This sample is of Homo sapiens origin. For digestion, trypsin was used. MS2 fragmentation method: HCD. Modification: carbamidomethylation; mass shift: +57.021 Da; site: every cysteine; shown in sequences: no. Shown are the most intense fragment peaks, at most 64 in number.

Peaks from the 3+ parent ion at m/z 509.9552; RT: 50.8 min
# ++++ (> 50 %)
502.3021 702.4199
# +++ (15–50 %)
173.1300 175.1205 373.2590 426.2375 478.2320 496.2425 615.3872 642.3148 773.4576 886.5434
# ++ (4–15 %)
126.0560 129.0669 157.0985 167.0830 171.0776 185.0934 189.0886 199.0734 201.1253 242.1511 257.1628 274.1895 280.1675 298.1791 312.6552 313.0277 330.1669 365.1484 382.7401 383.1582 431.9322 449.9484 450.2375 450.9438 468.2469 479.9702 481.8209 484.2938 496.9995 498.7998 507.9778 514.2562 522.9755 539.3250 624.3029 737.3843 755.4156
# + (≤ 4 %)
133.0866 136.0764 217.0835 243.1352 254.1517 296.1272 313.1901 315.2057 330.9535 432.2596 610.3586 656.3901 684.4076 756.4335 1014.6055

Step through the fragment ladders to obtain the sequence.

Precursor neutral mass is 1526.844 Da (m/z 509.9552, charge state 3+).

y series (read from the C-terminus; start 19.018, water plus a proton):
y1 175.1205: +156.1027 = R
y2 274.1895: +99.0690 = V
y3 373.2590: +99.0695 = V
y4 502.3021: +129.0431 = E
y5 615.3872: +113.0851 = L/I
y6 702.4199: +87.0327 = S
y7 773.4576: +71.0377 = A
y8 886.5434: +113.0858 = L/I
y9 1014.6055: +128.0621 = Q
Interval from the last y ion to the full peptide (MH+): 513.25 = a gap, left open

b ladder as read from the N-terminus, with a proton (1.007) as the base:
b2 217.0835: +216.0762 = a gap (could be D + T, or E + S, in either order)
b ion 514.2562: +297.1727 = a gap, left open
b ion 642.3148: +128.0586 = Q

Reading, N- to C-terminus: [216.0762][297.1727]QLASLEVVR (unresolved stretches are given as masses). Each L may be isoleucine.

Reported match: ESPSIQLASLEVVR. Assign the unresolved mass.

216.0762 Da is ES, whose residues add up to 216.075.
297.1727 Da is PSI, whose residues add up to 297.169.
Calculated mass 1526.830 Da; observed 1526.844 Da.

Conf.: 99%
Peak labels: 157.10 = internal SP-28, 167.08 = internal SP-18, 173.13 = internal SI-28, 175.12 = y1, 185.09 = internal SP, 189.09 = a2, 199.07 = b2-18, 201.13 = internal SI, 217.08 = b2, 242.15 = internal IQ, 243.14 = internal LE, 257.16 = y2-17, 274.19 = y2, 280.17 = internal PSI-18, 296.13 = b3-18, 298.18 = internal PSI, 313.19 = internal QLA, 330.17 = internal SLE, 373.26 = y3, 383.16 = b4-18, 426.24 = internal PSIQ, 484.29 = y4-18, 496.24 = b5-18, 498.80 = y9-18^2+, 502.30 = y4, 514.26 = b5, 539.33 = internal PSIQL, 610.36 = internal PSIQLA, 615.39 = y5, 624.30 = b6-18, 642.31 = b6, 656.39 = y12^2+, 684.41 = y6-18, 702.42 = y6, 737.38 = b7-18, 756.43 = y7-17, 773.46 = y7, 886.54 = y8, 1014.61 = y9